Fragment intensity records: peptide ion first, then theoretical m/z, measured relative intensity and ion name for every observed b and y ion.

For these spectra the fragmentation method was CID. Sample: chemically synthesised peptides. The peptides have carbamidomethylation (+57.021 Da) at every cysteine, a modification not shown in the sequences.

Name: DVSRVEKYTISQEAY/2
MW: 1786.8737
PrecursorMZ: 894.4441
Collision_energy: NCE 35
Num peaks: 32
302.13 10 b3
382.16 40 y3
458.24 170 b4
489.26 30 b8^2+
510.22 50 y4
539.78 50 b9^2+
551.77 20 y9^2+
557.30 200 b5
596.32 40 b10^2+
597.25 160 y5
616.30 20 y10^2+
639.84 60 b11^2+
665.83 40 y11^2+
686.35 999 b6
703.87 290 b12^2+
710.34 70 y6
743.88 20 y12^2+
768.39 310 b13^2+
787.40 160 y13^2+
803.91 749 b14^2+
811.38 110 y7
814.44 609 b7
836.93 799 y14^2+
974.45 80 y8
977.51 450 b8
1078.55 230 b9
1102.54 220 y9
1191.64 969 b10
1231.58 50 y10
1278.67 160 b11
1330.65 20 y11
1406.73 70 b12

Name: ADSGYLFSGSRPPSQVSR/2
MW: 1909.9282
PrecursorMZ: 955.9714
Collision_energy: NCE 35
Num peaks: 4
754.34 10 b7
770.42 140 y7
862.94 999 y16^2+
1141.53 80 b11

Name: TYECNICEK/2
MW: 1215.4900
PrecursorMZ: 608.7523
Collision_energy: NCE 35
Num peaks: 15
265.12 230 b2
276.16 30 y2
394.16 70 b3
436.19 320 y3
476.70 160 y7^2+
549.27 70 y4
554.19 50 b4
558.23 80 y8^2+
663.31 140 y5
668.23 20 b5
781.32 100 b6
823.34 390 y6
941.35 20 b7
952.39 999 y7
1070.39 50 b8

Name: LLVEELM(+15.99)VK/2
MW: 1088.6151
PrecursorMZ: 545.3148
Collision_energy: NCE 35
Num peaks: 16
227.18 330 b2
246.18 20 y2
326.24 90 b3
393.22 90 y3
432.23 300 y7^2+
455.29 60 b4
488.77 60 y8^2+
506.30 130 y4
584.33 50 b5
635.34 190 y5
697.41 60 b6
764.39 470 y6
844.45 40 b7
863.45 999 y7
943.52 50 b8
976.54 40 y8

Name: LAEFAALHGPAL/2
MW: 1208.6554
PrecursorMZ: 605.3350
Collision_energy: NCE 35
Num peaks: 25
185.13 70 b2
300.19 50 y3
314.17 110 b3
339.70 20 y7^2+
357.21 150 y4
375.22 20 y8^2+
448.75 20 y9^2+
455.74 40 b9^2+
461.24 100 b4
494.27 360 y5
504.27 260 b10^2+
513.27 170 y10^2+
532.28 190 b5
539.79 999 b11^2+
548.79 40 y11^2+
678.39 490 y7
716.40 170 b7
749.43 380 y8
853.46 250 b8
896.50 350 y9
910.48 140 b9
1007.53 20 b10
1025.54 270 y10
1078.57 150 b11
1096.58 40 y11

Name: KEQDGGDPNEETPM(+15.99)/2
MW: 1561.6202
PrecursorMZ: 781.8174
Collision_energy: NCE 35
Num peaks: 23
263.11 420 y2
364.15 110 y3
365.65 10 b7^2+
386.20 10 b3
493.20 10 y4
501.23 70 b4
558.25 10 b5
600.24 10 b11^2+
615.27 50 b6
622.24 10 y5
650.77 30 b12^2+
699.29 70 b13^2+
730.30 480 b7
833.33 330 y7
941.40 60 b9
948.36 40 y8
1005.38 20 y9
1062.40 60 y10
1070.44 90 b10
1177.43 30 y11
1199.48 240 b11
1300.53 999 b12
1305.49 10 y12

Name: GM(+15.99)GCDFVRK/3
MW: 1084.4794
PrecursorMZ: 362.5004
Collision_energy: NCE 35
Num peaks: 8
205.06 40 b2
275.18 240 y4^2+
332.69 30 y5^2+
402.28 20 y3
412.71 30 y6^2+
441.22 999 y7^2+
514.74 20 y8^2+
537.14 30 b5

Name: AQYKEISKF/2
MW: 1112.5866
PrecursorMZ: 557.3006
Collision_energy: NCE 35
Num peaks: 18
166.09 102 y1
200.10 428 b2
247.65 20 y4^2+
294.18 153 y2
363.17 163 b3
381.21 224 y3
457.75 489 y7^2+
474.76 336 b8^2+
491.26 61 b4
494.30 184 y4
521.78 153 y8^2+
620.30 204 b5
623.34 255 y5
733.39 560 b6
751.43 347 y6
820.42 693 b7
914.50 999 y7
948.51 204 b8

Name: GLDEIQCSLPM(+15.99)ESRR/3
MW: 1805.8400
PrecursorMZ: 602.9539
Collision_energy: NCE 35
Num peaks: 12
286.14 30 b3
396.20 40 y6^2+
415.18 30 b4
452.74 20 y7^2+
496.25 40 y8^2+
528.27 70 b5
576.27 110 y9^2+
640.30 340 y10^2+
656.33 20 b6
696.84 320 y11^2+
761.36 230 y12^2+
818.87 999 y13^2+

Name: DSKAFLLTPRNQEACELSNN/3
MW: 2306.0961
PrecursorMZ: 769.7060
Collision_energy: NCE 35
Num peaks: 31
247.10 20 y2
334.14 60 y3
438.74 20 b8^2+
447.22 30 y4
549.27 60 b5
565.32 70 b10^2+
576.26 20 y5
622.34 40 b11^2+
662.35 999 b6
667.79 20 y11^2+
686.37 80 b12^2+
716.32 190 y12^2+
736.29 60 y6
750.89 300 b13^2+
775.43 20 b7
786.41 160 b14^2+
807.33 40 y7
823.38 30 y14^2+
866.43 160 b15^2+
876.48 80 b8
879.93 40 y15^2+
930.95 470 b16^2+
936.37 20 y8
953.46 20 y16^2+
973.54 20 b9
987.49 759 b17^2+
988.98 350 y17^2+
1031.01 330 b18^2+
1088.03 150 b19^2+
1096.54 40 y19^2+
1178.47 10 y10

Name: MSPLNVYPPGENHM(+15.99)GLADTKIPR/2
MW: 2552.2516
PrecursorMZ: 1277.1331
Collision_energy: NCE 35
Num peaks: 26
614.40 583 y5
642.33 55 b6
729.43 55 y6
777.89 28 y14^2+
800.46 55 y7
805.39 166 b7
874.94 583 y16^2+
956.47 166 y17^2+
970.57 111 y9
1006.01 28 y18^2+
1063.03 111 y19^2+
1085.01 28 b20^2+
1117.60 55 y10
1119.57 28 y20^2+
1168.10 333 y21^2+
1185.56 28 b11
1254.66 111 y11
1299.60 28 b12
1368.71 139 y12
1436.66 28 b13
1554.77 83 y14
1583.70 55 b14
1651.82 111 y15
1748.87 999 y16
1911.94 166 y17
1939.87 305 b18

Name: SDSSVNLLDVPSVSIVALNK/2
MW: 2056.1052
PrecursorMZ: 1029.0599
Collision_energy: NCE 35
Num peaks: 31
374.24 30 y3
445.28 140 y4
476.20 30 b5
544.35 120 y5
590.24 20 b6
657.43 50 y6
703.33 150 b7
744.46 330 y7
791.46 20 y15^2+
816.41 210 b8
841.00 10 y16^2+
843.53 60 y8
884.51 20 y17^2+
928.03 40 y18^2+
930.56 50 y9
931.44 270 b9
985.54 60 y19^2+
1126.68 509 y11
1127.56 80 b11
1214.59 20 b12
1241.71 999 y12
1313.66 160 b13
1354.79 759 y13
1400.69 30 b14
1467.88 180 y14
1513.77 30 b15
1581.92 310 y15
1612.84 130 b16
1683.88 50 b17
1796.96 80 b18
1911.01 30 b19

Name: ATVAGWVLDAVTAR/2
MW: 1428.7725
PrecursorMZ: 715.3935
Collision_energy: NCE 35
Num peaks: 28
246.16 70 y2
272.16 40 b3
343.20 90 b4
347.20 320 y3
373.21 10 y7^2+
400.22 40 b5
446.27 220 y4
515.79 20 y9^2+
517.31 230 y5
544.30 20 y10^2+
579.82 579 y11^2+
586.30 190 b6
629.35 220 y12^2+
632.34 679 y6
679.88 40 y13^2+
685.37 230 b7
745.42 999 y7
798.45 120 b8
844.49 949 y8
913.48 140 b9
984.51 100 b10
1030.57 340 y9
1083.58 190 b11
1087.59 549 y10
1158.63 200 y11
1184.63 100 b12
1255.67 30 b13
1257.69 10 y12